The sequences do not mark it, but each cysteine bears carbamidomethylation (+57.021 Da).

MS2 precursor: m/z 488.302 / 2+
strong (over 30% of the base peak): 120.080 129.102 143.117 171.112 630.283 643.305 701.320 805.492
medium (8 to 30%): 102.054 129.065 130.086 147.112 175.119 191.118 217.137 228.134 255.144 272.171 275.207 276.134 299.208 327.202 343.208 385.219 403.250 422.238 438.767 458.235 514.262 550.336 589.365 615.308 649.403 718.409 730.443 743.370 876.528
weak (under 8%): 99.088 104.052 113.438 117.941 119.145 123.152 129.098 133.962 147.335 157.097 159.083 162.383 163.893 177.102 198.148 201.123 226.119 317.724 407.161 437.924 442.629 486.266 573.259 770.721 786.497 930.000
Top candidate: VAGVVKFQK
Probability: 99%
Also possible: -
Formula: C46H78N12O11
Calculated mass: 974.5913 Da
Bonds covered: 7 of 8
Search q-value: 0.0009
Species: Flavobacterium johnsoniae
Interpreted peaks:
120.08 F immonium
129.10 y1-H2O
130.09 y1-NH3
143.12 a2
147.11 y1
171.11 b2
228.13 b3
299.21 a4
327.20 b4
403.25 y7²⁺
422.24 y3
438.77 y8²⁺
550.34 y4
649.40 y5
805.49 y7
876.53 y8
Probably mixed in: RIDEEVESINKK, 3+, precursor 487.26. Ions: y2 275.21, b3 385.22, b4 514.26, y5 589.37, b5 643.31, y6 718.41

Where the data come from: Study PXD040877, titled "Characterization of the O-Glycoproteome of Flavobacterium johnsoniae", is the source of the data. The material is from Flavobacterium johnsoniae UW101. Experimental condition: strain: UW101; extract: SDS-PAGE gel bands, trypsin digest. Protein cleavage by trypsin. The data come from Orbitrap Fusion Lumos.